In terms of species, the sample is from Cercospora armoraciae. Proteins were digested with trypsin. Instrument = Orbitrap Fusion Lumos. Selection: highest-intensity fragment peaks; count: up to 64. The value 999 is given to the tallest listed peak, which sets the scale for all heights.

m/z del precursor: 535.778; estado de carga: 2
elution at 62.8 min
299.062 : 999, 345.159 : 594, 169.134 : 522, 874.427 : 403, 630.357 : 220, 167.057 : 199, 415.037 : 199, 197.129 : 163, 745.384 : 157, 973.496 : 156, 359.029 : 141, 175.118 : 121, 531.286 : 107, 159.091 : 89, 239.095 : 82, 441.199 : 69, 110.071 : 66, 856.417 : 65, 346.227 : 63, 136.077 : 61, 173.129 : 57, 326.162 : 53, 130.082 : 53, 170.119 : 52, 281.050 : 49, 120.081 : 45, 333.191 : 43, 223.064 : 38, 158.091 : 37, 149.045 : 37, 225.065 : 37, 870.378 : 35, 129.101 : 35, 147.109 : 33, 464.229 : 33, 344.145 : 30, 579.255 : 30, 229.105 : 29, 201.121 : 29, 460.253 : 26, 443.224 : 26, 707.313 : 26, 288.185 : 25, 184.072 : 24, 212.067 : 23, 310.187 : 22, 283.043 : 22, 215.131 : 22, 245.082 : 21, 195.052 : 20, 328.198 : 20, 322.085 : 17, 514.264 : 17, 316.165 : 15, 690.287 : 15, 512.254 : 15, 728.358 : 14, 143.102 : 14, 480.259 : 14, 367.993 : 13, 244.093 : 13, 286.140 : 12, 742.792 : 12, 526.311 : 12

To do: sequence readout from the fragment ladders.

The precursor m/z of 535.778 at charge 2+ translates to a neutral mass of 1069.541 Da.

y series from the C-terminal end, starting value H2O + H+ (19.018):
y1 175.118: +156.100 = R
y 460.253: +285.135 = a gap (could be E + R, or V + W, in either order)
y 531.286: +71.033 = A
y 630.357: +99.071 = V
y 745.384: +115.027 = D
y 874.427: +129.043 = E
y 973.496: +99.069 = V
Spacing between the final y ion and MH+: 97.05 = P

b series from the N-terminal end, starting value H+ (1.007):
b2 197.129: +196.122 = a gap (could be P + V, in either order)
b4 441.199: +244.070 = a gap (could be D + E, or M(+15.99) + P, in either order)

Combined: PVEDVA[gap 285.135]R. These steps give only the mass of each gap.

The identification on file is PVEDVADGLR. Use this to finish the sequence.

DGL accounts for the 285.135 gap (calc. 285.132).
The peptide's calculated mass is 1069.540 Da.

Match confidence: near certain
Peak assignments: 169.13: a2 | 874.43: y8 | 630.36: y6 | 197.13: b2 | 745.38: y7 | 973.50: y9 | 175.12: y1 | 531.29: y5 | 441.20: b4 | 856.42: y8-H2O | 158.09: y1-NH3 | 344.15: VED internal | 460.25: y4 | 443.22: y4-NH3 | 328.20: y3-NH3 | 514.26: y5-NH3 | 728.36: y7-NH3 | 244.09: ADG internal | 286.14: DVA internal